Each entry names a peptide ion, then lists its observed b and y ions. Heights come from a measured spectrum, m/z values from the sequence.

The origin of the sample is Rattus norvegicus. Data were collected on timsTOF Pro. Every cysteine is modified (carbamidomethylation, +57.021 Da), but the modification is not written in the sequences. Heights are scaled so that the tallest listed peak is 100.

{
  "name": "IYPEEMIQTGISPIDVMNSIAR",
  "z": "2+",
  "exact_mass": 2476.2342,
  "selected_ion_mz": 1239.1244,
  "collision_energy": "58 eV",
  "mass_to_charge": [246.156, 359.240, 560.315, 632.293, 691.356, 763.333, 790.424, 876.417, 905.451, 1004.476, 1105.523, 1115.588, 1162.545, 1202.620, 1275.629, 1315.704, 1473.773],
  "int": [67, 52, 17, 43, 36, 100, 24, 58, 46, 22, 55, 48, 15, 46, 43, 41, 29],
  "assignment": ["y2+", "y3+", "y5+", "b5+", "y6+", "b6+", "y7+", "b7+", "y8+", "b8+", "b9+", "y10+", "b10+", "y11+", "b11+", "y12+", "y14+"]
}

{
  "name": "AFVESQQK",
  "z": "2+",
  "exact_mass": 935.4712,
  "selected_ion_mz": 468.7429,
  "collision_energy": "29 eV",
  "mass_to_charge": [275.171, 490.262, 534.256, 619.305, 718.373, 790.373, 865.441],
  "int": [29, 100, 24, 57, 68, 18, 46],
  "assignment": ["y2+", "y4+", "b5+", "y5+", "y6+", "b7+", "y7+"]
}

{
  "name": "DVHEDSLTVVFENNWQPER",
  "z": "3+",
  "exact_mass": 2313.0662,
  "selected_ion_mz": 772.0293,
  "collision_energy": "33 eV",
  "mass_to_charge": [352.162, 401.214, 449.201, 498.735, 529.273, 548.269, 596.231, 621.804, 659.812, 715.352, 800.368, 829.395, 859.928, 893.408, 897.395, 943.438, 957.437, 996.463, 1072.481, 1095.532, 1219.549, 1242.600, 1371.643],
  "int": [37, 51, 84, 47, 56, 83, 34, 56, 23, 37, 37, 6, 100, 57, 18, 6, 42, 32, 15, 45, 43, 23, 21],
  "assignment": ["b3+", "y3+", "b8++", "b9++", "y4+", "b10++", "b5+", "b11++", "y10++", "y5+", "b14++", "y6+", "y14++", "b15++", "b8+", "y7+", "b16++", "b9+", "y8+", "b10+", "y9+", "b11+", "b12+"]
}

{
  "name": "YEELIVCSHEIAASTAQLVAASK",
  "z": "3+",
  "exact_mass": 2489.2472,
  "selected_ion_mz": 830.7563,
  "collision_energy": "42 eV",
  "mass_to_charge": [293.113, 305.182, 376.219, 422.156, 475.287, 535.240, 559.314, 588.372, 630.782, 648.324, 687.324, 716.430, 722.842, 747.392, 758.361, 787.467, 792.423, 872.438, 888.515, 907.423, 921.973, 951.949, 975.547, 978.515, 1035.057, 1046.584, 1093.544, 1099.578, 1117.621, 1164.099, 1444.678],
  "int": [86, 35, 60, 32, 50, 76, 26, 59, 56, 37, 100, 44, 53, 26, 80, 29, 33, 58, 29, 51, 48, 62, 20, 37, 47, 23, 7, 65, 44, 32, 39],
  "assignment": ["b2+", "y3+", "y4+", "b3+", "y5+", "b4+", "y12++", "y6+", "b10++", "b5+", "b11++", "y7+", "b12++", "b6+", "b13++", "y8+", "y16++", "y17++", "y9+", "b7+", "y18++", "b17++", "y10+", "y19++", "y20++", "y11+", "b20++", "y21++", "y12+", "y22++", "b12+"]
}

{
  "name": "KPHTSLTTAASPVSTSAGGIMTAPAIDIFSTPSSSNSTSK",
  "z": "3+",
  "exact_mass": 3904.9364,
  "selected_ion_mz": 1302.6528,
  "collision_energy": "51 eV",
  "mass_to_charge": [664.378, 847.939, 869.928, 894.416, 932.992, 955.971, 995.464, 1021.491, 1082.496, 1084.554, 1095.579, 1168.599, 1225.141, 1229.564, 1291.700, 1339.197, 1642.329],
  "int": [29, 89, 20, 100, 21, 59, 10, 44, 25, 95, 37, 41, 91, 33, 42, 38, 91],
  "assignment": ["b6+", "b18++", "y17++", "y9+", "b20++", "y19++", "y10+", "y20++", "y11+", "b23++", "b11+", "b25++", "b26++", "y12+", "b13+", "b28++", "b34++"]
}

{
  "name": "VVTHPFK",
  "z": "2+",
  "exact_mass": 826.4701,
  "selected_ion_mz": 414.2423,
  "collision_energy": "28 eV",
  "mass_to_charge": [294.181, 391.234, 629.341, 681.372, 728.409],
  "int": [28, 58, 18, 23, 100],
  "assignment": ["y2+", "y3+", "y5+", "b6+", "y6+"]
}

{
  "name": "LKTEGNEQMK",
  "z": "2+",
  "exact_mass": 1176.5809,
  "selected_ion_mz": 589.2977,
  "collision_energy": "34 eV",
  "mass_to_charge": [242.186, 278.153, 343.234, 406.212, 472.277, 529.298, 535.254, 643.341, 649.297, 706.319, 772.384, 835.361, 900.442, 936.409, 1031.483, 1064.504],
  "int": [31, 15, 13, 37, 10, 22, 3, 16, 29, 28, 19, 13, 9, 100, 14, 22],
  "assignment": ["b2+", "y2+", "b3+", "y3+", "b4+", "b5+", "y4+", "b6+", "y5+", "y6+", "b7+", "y7+", "b8+", "y8+", "b9+", "y9+"]
}

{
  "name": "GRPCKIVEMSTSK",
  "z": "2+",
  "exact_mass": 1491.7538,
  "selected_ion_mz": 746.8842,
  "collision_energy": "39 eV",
  "mass_to_charge": [234.145, 335.193, 422.225, 553.265, 682.308, 712.392, 1071.544, 1259.624],
  "int": [82, 77, 89, 62, 100, 60, 88, 31],
  "assignment": ["y2+", "y3+", "y4+", "y5+", "y6+", "b6+", "b9+", "b11+"]
}

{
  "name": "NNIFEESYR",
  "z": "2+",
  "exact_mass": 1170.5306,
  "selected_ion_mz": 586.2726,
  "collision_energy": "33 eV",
  "mass_to_charge": [229.093, 338.182, 554.257, 683.299, 830.368, 943.452, 997.426, 1057.495],
  "int": [67, 76, 49, 73, 100, 35, 56, 51],
  "assignment": ["b2+", "y2+", "y4+", "y5+", "y6+", "y7+", "b8+", "y8+"]
}

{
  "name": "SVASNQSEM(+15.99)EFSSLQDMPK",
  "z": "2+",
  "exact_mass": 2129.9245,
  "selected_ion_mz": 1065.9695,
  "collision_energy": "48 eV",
  "mass_to_charge": [258.145, 459.220, 490.233, 587.278, 618.292, 731.376, 803.353, 905.440, 1181.551, 1544.661],
  "int": [100, 66, 43, 61, 82, 99, 58, 28, 21, 47],
  "assignment": ["b3+", "b5+", "y4+", "b6+", "y5+", "y6+", "b8+", "y8+", "y10+", "y13+"]
}

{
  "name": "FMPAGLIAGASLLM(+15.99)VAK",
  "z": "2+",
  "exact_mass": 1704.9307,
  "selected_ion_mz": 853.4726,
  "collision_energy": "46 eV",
  "mass_to_charge": [279.116, 317.218, 464.254, 577.338, 617.312, 690.422, 730.396, 777.454, 905.512, 929.491, 976.550, 1089.634, 1202.718, 1259.739, 1389.727],
  "int": [22, 52, 29, 49, 39, 66, 38, 46, 100, 27, 48, 67, 33, 38, 55],
  "assignment": ["b2+", "y3+", "y4+", "y5+", "b6+", "y6+", "b7+", "y7+", "y9+", "b10+", "y10+", "y11+", "y12+", "y13+", "b14+"]
}

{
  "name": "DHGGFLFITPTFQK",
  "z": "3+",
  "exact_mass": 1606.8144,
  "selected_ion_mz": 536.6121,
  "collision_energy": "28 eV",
  "mass_to_charge": [367.136, 514.204, 620.340, 621.350, 627.289, 721.388, 774.357, 834.472, 887.441],
  "int": [57, 91, 56, 52, 100, 53, 75, 42, 44],
  "assignment": ["b4+", "b5+", "y5+", "y10++", "b6+", "y6+", "b7+", "y7+", "b8+"]
}